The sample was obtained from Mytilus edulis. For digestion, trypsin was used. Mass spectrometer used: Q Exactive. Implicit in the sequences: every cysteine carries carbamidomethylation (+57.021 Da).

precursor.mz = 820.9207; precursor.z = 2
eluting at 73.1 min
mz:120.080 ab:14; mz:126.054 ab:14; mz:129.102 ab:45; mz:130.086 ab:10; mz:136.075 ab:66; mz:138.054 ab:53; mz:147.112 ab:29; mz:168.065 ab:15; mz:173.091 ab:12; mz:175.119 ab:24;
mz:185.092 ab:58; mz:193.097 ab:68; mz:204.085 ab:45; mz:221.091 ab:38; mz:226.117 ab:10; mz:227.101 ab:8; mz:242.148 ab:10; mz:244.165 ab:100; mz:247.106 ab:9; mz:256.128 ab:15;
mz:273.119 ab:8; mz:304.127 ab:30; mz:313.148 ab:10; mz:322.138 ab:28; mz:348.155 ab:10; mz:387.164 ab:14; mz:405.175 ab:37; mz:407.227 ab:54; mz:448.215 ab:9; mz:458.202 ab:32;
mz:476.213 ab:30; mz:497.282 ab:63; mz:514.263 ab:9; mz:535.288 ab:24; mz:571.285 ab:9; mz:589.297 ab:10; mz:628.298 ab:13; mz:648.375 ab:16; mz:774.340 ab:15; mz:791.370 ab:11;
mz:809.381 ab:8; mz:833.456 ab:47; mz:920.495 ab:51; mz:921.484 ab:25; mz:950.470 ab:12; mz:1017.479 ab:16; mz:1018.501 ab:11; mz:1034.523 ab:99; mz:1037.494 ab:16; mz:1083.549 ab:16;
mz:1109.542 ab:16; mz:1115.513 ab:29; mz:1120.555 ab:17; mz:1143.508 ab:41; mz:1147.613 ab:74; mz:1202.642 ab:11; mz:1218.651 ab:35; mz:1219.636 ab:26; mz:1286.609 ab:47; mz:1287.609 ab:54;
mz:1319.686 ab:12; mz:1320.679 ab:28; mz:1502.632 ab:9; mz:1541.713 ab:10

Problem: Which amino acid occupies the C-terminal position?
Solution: K, that is, lysine.

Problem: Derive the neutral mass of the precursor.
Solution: Result 1639.827 Da; calc: (m/z − 1.00728) × 2.

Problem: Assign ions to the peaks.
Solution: 147.112 -> y1 | 244.165 -> y2 | 407.227 -> y3 | 535.288 -> y4 | 648.375 -> y5 | 833.456 -> y7 | 920.495 -> y8 | 1034.523 -> y9 | 1147.613 -> y10 | 1218.651 -> y11 | 1319.686 -> y12 | 221.091 -> b2 | 322.138 -> b3 | 129.102 -> y1-H2O | 130.086 -> y1-NH3 | 304.127 -> b3-H2O | 405.175 -> b4-H2O | 476.213 -> b5-H2O | 589.297 -> b6-H2O | 791.370 -> b8-NH3 | 193.097 -> a2 | 173.091 -> TA internal | 242.148 -> QL internal | 273.119 -> SGQ internal | 387.164 -> NSGQ internal | 136.075 -> imm(Y)

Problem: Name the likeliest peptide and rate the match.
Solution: {"GYTTALNSGQLQYPK": "99%"}

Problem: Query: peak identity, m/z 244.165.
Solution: What appears at m/z 244.165 is y2, namely the last 2 residues (PK), charge 1+.

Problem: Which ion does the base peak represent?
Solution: At m/z 244.165: y2, corresponding to the last 2 residues (PK), charge 1+.

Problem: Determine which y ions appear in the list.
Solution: y1, y2, y3, y4, y5, y7, y8, y9, y10, y11 and y12.

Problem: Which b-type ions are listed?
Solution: b2 and b3.